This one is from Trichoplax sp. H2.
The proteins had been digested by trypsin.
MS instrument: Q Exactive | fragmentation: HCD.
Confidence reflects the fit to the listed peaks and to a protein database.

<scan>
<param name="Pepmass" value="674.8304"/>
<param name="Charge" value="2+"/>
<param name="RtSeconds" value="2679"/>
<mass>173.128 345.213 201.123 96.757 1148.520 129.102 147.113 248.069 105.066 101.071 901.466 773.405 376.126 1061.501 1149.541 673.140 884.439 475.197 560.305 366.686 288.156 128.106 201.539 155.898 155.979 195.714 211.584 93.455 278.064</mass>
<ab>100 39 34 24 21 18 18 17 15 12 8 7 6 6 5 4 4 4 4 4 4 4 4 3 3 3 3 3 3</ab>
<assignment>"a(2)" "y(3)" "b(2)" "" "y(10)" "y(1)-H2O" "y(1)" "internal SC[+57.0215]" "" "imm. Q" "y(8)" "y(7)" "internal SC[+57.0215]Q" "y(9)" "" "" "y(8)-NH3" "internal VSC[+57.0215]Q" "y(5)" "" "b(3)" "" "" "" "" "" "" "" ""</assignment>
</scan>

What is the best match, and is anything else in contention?
TVSC[+57.0215]QVNSQPTK - 0.99

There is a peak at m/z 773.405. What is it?
The ion observed at m/z 773.405 is y(7). It represents the last 7 residues (VNSQPTK), charge 1+.

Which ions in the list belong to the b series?
b2 and b3.

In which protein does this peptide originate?
Transcription elongation factor Eaf N-terminal domain-containing protein (TRIADDRAFT_55027, B3RQL1, Trichoplax adhaerens), residues 118 to 129.

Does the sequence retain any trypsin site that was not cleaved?
None.